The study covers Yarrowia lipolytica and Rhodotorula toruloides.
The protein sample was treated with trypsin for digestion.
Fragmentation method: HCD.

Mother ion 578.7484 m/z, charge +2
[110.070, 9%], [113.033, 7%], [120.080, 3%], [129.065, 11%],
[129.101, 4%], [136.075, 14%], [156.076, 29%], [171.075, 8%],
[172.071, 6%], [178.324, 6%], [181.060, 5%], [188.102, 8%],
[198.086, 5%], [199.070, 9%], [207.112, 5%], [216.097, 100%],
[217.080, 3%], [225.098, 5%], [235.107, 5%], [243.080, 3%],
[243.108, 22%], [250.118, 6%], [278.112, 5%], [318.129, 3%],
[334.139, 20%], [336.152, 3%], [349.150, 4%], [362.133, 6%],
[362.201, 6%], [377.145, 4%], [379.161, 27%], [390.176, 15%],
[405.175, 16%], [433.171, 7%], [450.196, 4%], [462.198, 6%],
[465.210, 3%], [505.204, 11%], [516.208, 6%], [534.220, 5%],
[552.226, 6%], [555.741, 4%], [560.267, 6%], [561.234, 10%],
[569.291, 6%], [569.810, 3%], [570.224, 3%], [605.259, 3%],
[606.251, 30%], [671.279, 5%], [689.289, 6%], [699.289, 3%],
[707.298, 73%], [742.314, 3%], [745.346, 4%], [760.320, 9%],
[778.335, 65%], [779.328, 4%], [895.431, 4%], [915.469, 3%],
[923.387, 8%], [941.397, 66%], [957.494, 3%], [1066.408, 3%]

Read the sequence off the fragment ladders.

Charge 2+ and m/z 578.7484 put the neutral mass of the precursor at 1155.482 Da.

Starting from water plus a proton (19.018), the y series reads from the C-terminus:
y1 156.076: +137.058 = H
y2 243.108: +87.032 = S
y3 390.176: +147.068 = F
y4 505.204: +115.028 = D
y5 606.251: +101.047 = T
y6 707.298: +101.047 = T
y7 778.335: +71.037 = A
y8 941.397: +163.062 = Y
What is left from the last y ion to MH+: 215.09 = possibly N + T, or Q + S (order not shown)

b-ion series, N-terminus onward, starting at 1.007 (a proton):
b2 216.097: +215.090 = possibly N + T, or Q + S (order not shown)
b3 379.161: +163.064 = Y
b4 450.196: +71.035 = A

Reading, N- to C-terminus: [215.090]YATTDFSH (unresolved stretches are given as masses).

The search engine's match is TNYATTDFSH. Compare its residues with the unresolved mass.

215.090: TN, 215.091 by calculation
Calculated mass 1155.483 Da; observed 1155.482 Da.

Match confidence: very high, 99%
Interpreted peaks:
- 110.070: immonium H
- 120.080: immonium F
- 136.075: immonium Y
- 156.076: y1
- 188.102: a2
- 198.086: b2-H2O
- 199.070: b2-NH3
- 207.112: int(YA-CO)
- 216.097: b2
- 217.080: int(TD)
- 225.098: y2-H2O
- 235.107: int(YA)
- 243.108: y2
- 250.118: int(NY-CO)
- 278.112: int(NY)
- 318.129: int(TTD)
- 336.152: int(YAT)
- 349.150: int(NYA)
- 362.133: b3-NH3
- 379.161: b3
- 390.176: y3
- 433.171: b4-NH3
- 450.196: b4
- 462.198: y8-H2O^2
- 505.204: y4
- 534.220: b5-NH3
- 606.251: y5
- 689.289: y6-H2O
- 707.298: y6
- 760.320: y7-H2O
- 778.335: y7
- 923.387: y8-H2O
- 941.397: y8